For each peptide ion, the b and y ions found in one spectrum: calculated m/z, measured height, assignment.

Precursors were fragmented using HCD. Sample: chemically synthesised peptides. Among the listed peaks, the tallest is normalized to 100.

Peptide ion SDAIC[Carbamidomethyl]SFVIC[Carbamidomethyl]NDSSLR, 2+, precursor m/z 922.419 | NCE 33
175.119 [14] y1
203.066 [29] b2
274.103 [100] b3
288.203 [4] y2
375.235 [6] y3
387.187 [19] b4
462.267 [30] y4
547.218 [4] b5
577.294 [7] y5
634.250 [3] b6
691.337 [15] y6
781.319 [4] b7
851.368 [67] y7
880.387 [3] b8
964.452 [82] y8
1063.520 [50] y9
1210.589 [27] y10
1297.620 [45] y11
1457.651 [46] y12
1570.735 [2] y13

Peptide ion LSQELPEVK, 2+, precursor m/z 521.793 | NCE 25
147.113 [14] y1
201.123 [47] b2
246.181 [23] y2
293.184 [2] y5(2+)
329.182 [6] b3
375.224 [4] y3
421.735 [92] y7(2+)
458.225 [26] b4
465.251 [48] y8(2+)
472.277 [100] y4
571.309 [16] b5
585.361 [40] y5
714.403 [69] y6
797.404 [3] b7
842.462 [54] y7
896.472 [4] b8
929.494 [49] y8

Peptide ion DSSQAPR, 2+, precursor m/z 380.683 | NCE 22
175.119 [11] y1
203.066 [38] b2
236.137 [6] y4(2+)
272.172 [35] y2
279.653 [29] y5(2+)
290.098 [1] b3
323.169 [5] y6(2+)
343.209 [78] y3
418.157 [2] b4
471.267 [52] y4
489.194 [2] b5
558.299 [100] y5
645.331 [2] y6

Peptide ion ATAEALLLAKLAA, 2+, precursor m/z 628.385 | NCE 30
161.092 [64] y2
173.092 [72] b2
244.129 [18] b3
274.176 [19] y3
373.172 [58] b4
402.271 [82] y4
444.209 [56] b5
473.308 [100] y5
491.800 [21] b10(2+)
557.293 [72] b6
586.392 [94] y6
670.377 [63] b7
699.476 [87] y7
783.461 [42] b8
812.560 [52] y8
854.498 [46] b9
883.598 [34] y9
982.593 [21] b10
1012.640 [21] y10
1095.677 [54] b11

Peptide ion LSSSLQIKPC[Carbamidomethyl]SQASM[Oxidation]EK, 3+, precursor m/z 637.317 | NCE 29
147.113 [7] y1
201.123 [37] b2
276.155 [4] y2
288.155 [3] b3
375.187 [7] b4
423.191 [3] y3
488.271 [4] b5
510.223 [9] y4
527.221 [27] y9(2+)
581.260 [9] y5
591.268 [37] y10(2+)
616.330 [10] b6
647.810 [30] y11(2+)
709.319 [3] y6
711.839 [44] y12(2+)
768.381 [31] y13(2+)
796.351 [7] y7
811.897 [35] y14(2+)
855.413 [100] y15(2+)
882.419 [2] b16(2+)
898.930 [85] y16(2+)
956.381 [3] y8
1053.434 [67] y9
1181.529 [16] y10
1294.613 [4] y11
1422.672 [2] y12

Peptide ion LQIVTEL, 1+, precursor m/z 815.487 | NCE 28
242.150 [64] b2
355.234 [100] b3
362.192 [12] y3
454.302 [73] b4
461.261 [22] y4
555.350 [31] b5
574.345 [19] y5
684.393 [49] b6